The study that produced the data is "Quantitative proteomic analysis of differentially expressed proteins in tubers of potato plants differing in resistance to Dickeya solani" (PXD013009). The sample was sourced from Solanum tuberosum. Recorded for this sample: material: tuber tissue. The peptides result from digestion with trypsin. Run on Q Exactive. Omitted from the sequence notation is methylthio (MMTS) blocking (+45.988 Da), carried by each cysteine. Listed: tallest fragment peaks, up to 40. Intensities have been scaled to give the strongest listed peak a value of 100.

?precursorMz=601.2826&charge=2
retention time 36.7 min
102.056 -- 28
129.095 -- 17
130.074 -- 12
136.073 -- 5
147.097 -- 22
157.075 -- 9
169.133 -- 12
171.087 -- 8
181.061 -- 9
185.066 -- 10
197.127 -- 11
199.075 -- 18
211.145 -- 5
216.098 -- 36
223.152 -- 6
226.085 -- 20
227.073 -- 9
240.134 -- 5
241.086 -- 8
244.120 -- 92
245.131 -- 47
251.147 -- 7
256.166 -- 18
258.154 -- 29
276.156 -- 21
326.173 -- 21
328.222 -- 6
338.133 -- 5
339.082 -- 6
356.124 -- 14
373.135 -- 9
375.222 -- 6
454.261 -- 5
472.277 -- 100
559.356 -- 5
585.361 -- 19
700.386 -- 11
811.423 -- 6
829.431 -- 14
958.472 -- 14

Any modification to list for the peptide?
None to report.

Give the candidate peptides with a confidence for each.
NEEEDIPVEK (confidence 99%)

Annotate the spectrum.
276.156 (y2+), 375.222 (y3+), 472.277 (y4+), 585.361 (y5+), 700.386 (y6+), 829.431 (y7+), 958.472 (y8+), 373.135 (b3+), 454.261 (y4-H2O+), 811.423 (y7-H2O+), 226.085 (b2-H2O+), 216.098 (a2+), 326.173 (DIP internal), 102.056 (E immonium)

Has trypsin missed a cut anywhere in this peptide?
It has none.